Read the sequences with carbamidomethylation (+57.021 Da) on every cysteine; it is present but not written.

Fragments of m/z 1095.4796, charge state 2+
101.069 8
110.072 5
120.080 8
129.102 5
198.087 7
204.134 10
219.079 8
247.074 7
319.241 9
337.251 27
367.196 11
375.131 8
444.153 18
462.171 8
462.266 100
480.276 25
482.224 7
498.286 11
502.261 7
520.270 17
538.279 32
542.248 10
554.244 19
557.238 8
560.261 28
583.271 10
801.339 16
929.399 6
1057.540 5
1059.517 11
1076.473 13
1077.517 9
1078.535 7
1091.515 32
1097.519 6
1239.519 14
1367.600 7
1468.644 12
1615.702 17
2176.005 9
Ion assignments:
120.080  imm. F
129.102  y1-H2O
204.134  y2
219.079  a2
247.074  b2
367.196  y3
375.131  b3
444.153  b4-H2O
462.171  b4
482.224  y4
557.238  b5-H2O
583.271  y5
801.339  y7
929.399  y8
1076.473  y9
1239.519  y10
1367.600  y11
1468.644  y12
1615.702  y13
Best hit: DMQSLFTQYFQSMTDYGK
Assignment confidence: 0.99
Modified residues: none; Molecular formula: C97H140N22O32S2; Error: +0.0 ppm; Share of listed intensity explained: 34%; Bond coverage: 14 of 17; From protein: Apolipoprotein A-II (Apoa2, P09813); Observed mass: 2188.945 Da; Termini: one end was not made by the enzyme; Order not shown by the fragments: D1-M2, S12-M13, G17-K18

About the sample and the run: Source organism: Mus musculus. The proteins were cleaved with trypsin. Instrument: Q Exactive.